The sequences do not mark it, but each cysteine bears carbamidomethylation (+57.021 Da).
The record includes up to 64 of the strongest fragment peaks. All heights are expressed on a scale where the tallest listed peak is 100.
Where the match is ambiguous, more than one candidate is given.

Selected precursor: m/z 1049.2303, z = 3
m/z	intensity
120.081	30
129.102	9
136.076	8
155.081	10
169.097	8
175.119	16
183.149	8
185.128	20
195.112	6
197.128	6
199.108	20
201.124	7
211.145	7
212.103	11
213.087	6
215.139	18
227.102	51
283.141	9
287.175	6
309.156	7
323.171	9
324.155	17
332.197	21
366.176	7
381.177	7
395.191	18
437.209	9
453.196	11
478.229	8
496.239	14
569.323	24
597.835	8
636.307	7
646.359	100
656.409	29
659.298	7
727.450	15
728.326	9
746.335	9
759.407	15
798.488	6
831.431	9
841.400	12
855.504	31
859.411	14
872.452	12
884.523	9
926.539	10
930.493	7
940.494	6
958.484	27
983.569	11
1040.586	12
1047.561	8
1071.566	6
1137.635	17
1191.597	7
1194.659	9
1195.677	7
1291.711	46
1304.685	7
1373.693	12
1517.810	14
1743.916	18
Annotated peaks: 120.081 = F immonium, 136.076 = Y immonium, 155.081 = int. PG, 169.097 = int. AP, 175.119 = y1, 183.149 = int. LP-CO, 185.128 = b2, 195.112 = int. PP, 197.128 = int. VP, 199.108 = int. PE-CO, 201.124 = int. SL, 211.145 = int. LP, 212.103 = int. GPG, 215.139 = int. TL, 227.102 = int. PE, 283.141 = int. PGGA, 309.156 = int. PGPG, 324.155 = int. PPE, 332.197 = b3, 366.176 = int. PGPGG, 381.177 = int. PEPG, 395.191 = int. PPEA, 453.196 = int. PEPE, 478.229 = int. PEPGP, 496.239 = int. PPEAT, 569.323 = y13²⁺, 597.835 = y14²⁺, 646.359 = y15²⁺, 656.409 = y6, 727.450 = y7, 759.407 = y17²⁺, 798.488 = y8, 855.504 = y9, 872.452 = y19²⁺, 926.539 = y10, 983.569 = y11, 1040.586 = y12, 1137.635 = y13, 1194.659 = y14, 1291.711 = y15, 1517.810 = y17, 1743.916 = y19
Leading candidate: LAFLPPEATYSLVPEPEPGPGGAGAAPLGTLR
How sure: 0.90
Close rivals: none
Molecular formula: C145H225N35O43 | Monoisotopic mass: 3144.6496 Da | Mass error: +6.2 ppm | From protein: Alpha/beta hydrolase domain-containing protein 17A (ABHD17A, Q96GS6) | Species: Homo sapiens | Order not fixed by the main ion series: L1-A2, L4-V13, P14-E15, P16-E17, P27-L31

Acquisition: Sampled organism(s): Homo sapiens. The sample: material: breast tumour tissue (FFPE) spiked with super-SILAC mix. The digesting enzyme was trypsin. Fragmentation | HCD.